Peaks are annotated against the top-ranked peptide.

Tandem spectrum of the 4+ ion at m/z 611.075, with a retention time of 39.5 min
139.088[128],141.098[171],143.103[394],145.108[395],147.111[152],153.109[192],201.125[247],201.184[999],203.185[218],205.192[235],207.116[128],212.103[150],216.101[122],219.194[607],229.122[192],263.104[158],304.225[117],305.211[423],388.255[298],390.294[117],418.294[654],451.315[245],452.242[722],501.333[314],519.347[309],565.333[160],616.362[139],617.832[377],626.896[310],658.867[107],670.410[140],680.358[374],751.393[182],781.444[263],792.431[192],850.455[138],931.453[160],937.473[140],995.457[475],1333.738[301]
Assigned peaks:
- y1, 451.315
- y4, 792.431
- y8++, 617.832
- y9, 1333.738
- y11++, 781.444
- b1, 452.242
- b2, 565.333
- b3, 680.358
- b4, 751.393
- b6, 995.457
- b14++, 931.453
- y9-NH3++, 658.867
- b2-CH4SO, 501.333
- intact tag, 305.211
Putative peptide: (itraq8)-M(ox)LDAEDIVNTARPDEK(itraq8)
Estimated confidence: 99%
Elemental formula: C89[13C]14H173N27[15N]2O36S; Calculated mass: 2440.2729 Da; Share of listed intensity explained: 39%; Precursor neutral mass: 2440.271 Da; Residues the ladder does not order: N9-R12, P13-D14

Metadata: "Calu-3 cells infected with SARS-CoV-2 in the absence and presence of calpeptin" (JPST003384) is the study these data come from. The sample originates from Homo sapiens. enzyme=trypsin. The peptides were measured on TripleTOF 5600.